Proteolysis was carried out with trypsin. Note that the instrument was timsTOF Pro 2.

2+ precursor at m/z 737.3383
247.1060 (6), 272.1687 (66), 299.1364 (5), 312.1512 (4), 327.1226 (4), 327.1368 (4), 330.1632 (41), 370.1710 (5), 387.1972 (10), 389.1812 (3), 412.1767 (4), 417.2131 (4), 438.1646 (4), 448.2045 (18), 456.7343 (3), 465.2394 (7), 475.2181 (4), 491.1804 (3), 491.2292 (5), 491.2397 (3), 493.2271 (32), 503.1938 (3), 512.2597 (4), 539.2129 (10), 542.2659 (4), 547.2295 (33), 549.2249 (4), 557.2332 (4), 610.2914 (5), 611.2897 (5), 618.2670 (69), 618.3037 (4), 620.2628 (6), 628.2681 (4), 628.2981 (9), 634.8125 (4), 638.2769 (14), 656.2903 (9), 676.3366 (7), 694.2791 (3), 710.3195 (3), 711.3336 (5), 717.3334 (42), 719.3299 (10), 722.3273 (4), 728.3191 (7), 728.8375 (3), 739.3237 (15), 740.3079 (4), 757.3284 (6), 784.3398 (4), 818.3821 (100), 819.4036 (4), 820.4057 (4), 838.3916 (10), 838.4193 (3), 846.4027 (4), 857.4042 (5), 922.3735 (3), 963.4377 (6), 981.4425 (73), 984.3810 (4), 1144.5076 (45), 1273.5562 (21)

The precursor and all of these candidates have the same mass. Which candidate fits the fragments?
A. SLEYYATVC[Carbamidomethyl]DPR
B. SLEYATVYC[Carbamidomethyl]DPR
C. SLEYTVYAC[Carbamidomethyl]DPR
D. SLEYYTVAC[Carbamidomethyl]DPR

Answer D: SLEYYTVAC[Carbamidomethyl]DPR. Matched b and y fragment ions: 11 for A, 9 for B, 10 for C and 14 for D.

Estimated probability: 0.99
Assignments:
272.1687 → y(2)+
387.1972 → y(3)+
547.2295 → y(4)+
618.2670 → y(5)+
717.3334 → y(6)+
818.3821 → y(7)+
981.4425 → y(8)+
491.2292 → y(8)++
1144.5076 → y(9)+
1273.5562 → y(10)+
330.1632 → b(3)+
493.2271 → b(4)+
656.2903 → b(5)+
757.3284 → b(6)+
370.1710 → y(3)-NH3+
963.4377 → y(8)-H2O+
628.2681 → y(10)-H2O++
312.1512 → b(3)-H2O+
475.2181 → b(4)-H2O+
638.2769 → b(5)-H2O+
739.3237 → b(6)-H2O+
838.3916 → b(7)-H2O+
628.2981 → a(5)+
728.3191 → parent-H2O++